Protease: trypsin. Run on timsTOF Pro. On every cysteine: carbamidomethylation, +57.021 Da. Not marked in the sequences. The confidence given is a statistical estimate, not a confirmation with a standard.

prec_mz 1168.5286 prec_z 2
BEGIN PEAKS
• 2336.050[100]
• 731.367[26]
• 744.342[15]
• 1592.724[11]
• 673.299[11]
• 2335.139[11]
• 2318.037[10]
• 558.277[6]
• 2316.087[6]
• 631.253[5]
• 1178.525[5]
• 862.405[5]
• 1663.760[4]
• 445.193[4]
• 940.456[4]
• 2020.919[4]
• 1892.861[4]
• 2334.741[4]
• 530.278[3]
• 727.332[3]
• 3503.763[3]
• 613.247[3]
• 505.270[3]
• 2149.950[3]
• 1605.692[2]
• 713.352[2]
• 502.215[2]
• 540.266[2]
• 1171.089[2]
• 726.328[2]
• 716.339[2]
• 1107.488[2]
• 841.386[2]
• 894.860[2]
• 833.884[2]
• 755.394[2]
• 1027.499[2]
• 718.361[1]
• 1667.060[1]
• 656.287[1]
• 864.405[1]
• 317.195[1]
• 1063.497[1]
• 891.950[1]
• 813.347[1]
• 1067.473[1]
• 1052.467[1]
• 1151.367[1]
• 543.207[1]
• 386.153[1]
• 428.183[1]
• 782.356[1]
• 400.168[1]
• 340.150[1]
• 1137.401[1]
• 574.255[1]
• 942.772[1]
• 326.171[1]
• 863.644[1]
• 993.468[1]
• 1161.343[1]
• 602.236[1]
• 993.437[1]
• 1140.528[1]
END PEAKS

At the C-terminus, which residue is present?
Arginine, i.e. R.

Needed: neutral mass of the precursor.
Result 2335.043 Da; calc: (m/z − 1.00728) × 2.

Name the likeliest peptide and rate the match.
SVEEIDAPVSMANMMPETSAAR - firm

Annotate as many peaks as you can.
y_3 = 317.195, y_5 = 505.270, y_7 = 731.367, y_8 = 862.405, y_9 = 993.437, y_10 = 1107.488, y_11 = 1178.525, y_15 = 1592.724, y_16 = 1663.760, y_19 = 2020.919, y_20 = 2149.950, b_4 = 445.193, b_5 = 558.277, b_6 = 673.299, b_7 = 744.342, b_8 = 841.386, b_9 = 940.456, b_10 = 1027.499, b_15 = 1605.692, y_7-H2O = 713.352, b_5-H2O = 540.266, b_7-H2O = 726.328, b_11-H2O = 1140.528, a_5 = 530.278, a_7 = 716.339, prec = 2336.050

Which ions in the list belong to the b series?
b4, b5, b6, b7, b8, b9, b10 and b15.

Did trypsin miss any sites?
Zero missed sites.

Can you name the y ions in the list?
y3, y5, y7, y8, y9, y10, y11, y15, y16, y19 and y20.